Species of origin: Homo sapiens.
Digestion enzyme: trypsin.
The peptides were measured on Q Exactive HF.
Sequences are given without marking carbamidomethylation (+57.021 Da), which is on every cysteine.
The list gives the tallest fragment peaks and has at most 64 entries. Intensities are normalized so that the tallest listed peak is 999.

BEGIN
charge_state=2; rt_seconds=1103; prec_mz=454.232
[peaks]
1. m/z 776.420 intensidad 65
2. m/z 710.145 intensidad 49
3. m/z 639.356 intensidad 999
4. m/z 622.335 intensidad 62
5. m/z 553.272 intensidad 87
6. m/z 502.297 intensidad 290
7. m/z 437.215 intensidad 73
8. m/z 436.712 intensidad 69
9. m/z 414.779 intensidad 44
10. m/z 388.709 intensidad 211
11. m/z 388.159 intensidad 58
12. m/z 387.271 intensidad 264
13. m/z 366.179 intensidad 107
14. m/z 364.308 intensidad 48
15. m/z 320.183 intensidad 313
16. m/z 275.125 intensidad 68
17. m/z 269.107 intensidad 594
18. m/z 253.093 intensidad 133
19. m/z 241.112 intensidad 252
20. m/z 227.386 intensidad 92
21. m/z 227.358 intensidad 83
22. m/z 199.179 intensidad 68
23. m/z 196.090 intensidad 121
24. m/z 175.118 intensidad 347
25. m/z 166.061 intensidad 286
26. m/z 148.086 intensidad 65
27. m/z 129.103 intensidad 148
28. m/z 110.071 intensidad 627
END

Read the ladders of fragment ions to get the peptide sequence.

From precursor m/z 454.232 and charge 2+, the neutral mass comes to 906.449 Da.

With water plus a proton (19.018) as the starting point, the y ladder from the C-terminus reads:
y1 175.118: +156.100 = R
y3 387.271: +212.153 = tentatively L/I + V, order unknown
y4 502.297: +115.026 = D
y5 639.356: +137.059 = H
y6 776.420: +137.064 = H
Interval from the last y ion to the full peptide (MH+): 131.04 = M

These steps get as far as MHHD[212.153 Da]R, leaving the gaps open.

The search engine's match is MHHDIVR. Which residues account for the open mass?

The gap of 212.153 is IV, calculated 212.152.
Calculated mass 906.449 Da; observed 906.449 Da.

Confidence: high, 99%
Peaks accounted for: immonium H 110.07, y1 175.12, a2 241.11, HD internal 253.09, b2 269.11, HH internal 275.13, y5++ 320.18, HDI internal 366.18, y3 387.27, b3-H2O 388.16, y6++ 388.71, y4 502.30, y5-NH3 622.34, y5 639.36, y6 776.42